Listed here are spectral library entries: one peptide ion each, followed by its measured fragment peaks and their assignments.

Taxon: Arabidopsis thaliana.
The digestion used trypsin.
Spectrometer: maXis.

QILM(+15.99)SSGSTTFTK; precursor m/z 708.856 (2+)
242.149 = 12.66 b2
243.112 = 9.62
248.158 = 10.44 y2
272.173 = 9.28
338.207 = 40.70 b3-NH3
355.234 = 9.92 b3
357.248 = 34.78
375.220 = 12.30
388.151 = 10.23
398.218 = 17.52
424.219 = 10.18
439.258 = 8.81
444.284 = 17.88
457.240 = 9.68
467.241 = 9.33
469.258 = 26.01
485.247 = 10.94 b4-NH3
493.724 = 10.01
496.281 = 16.80 y4
499.745 = 11.52
515.258 = 10.01
520.762 = 20.92
529.771 = 9.98
530.269 = 14.97
538.260 = 10.17
545.319 = 10.48
548.268 = 8.95
554.262 = 9.68
556.281 = 9.63 y11-CH4SO++
571.280 = 10.08
577.267 = 11.87
577.304 = 11.03
586.314 = 11.64
588.284 = 11.28 y11++
597.322 = 9.45 y5
629.834 = 10.01
647.334 = 13.45
648.310 = 9.22
653.834 = 9.53
667.851 = 22.27
684.363 = 11.89 y6
689.370 = 11.41
690.345 = 23.44
691.345 = 26.10
699.853 = 100.00 precursor-H2O++
703.788 = 12.93
712.314 = 15.32
712.355 = 29.80
712.409 = 35.29
714.451 = 58.69
741.377 = 20.39 y7
756.367 = 13.38
791.404 = 19.40
820.430 = 11.67
828.413 = 37.19 y8
871.388 = 11.22
915.441 = 91.72 y9
921.473 = 13.24
932.462 = 9.25
980.471 = 11.10
998.482 = 22.44 y10-CH4SO
1062.485 = 29.37 y10
1111.564 = 31.66 y11-CH4SO
1175.560 = 45.98 y11
How sure: 0.99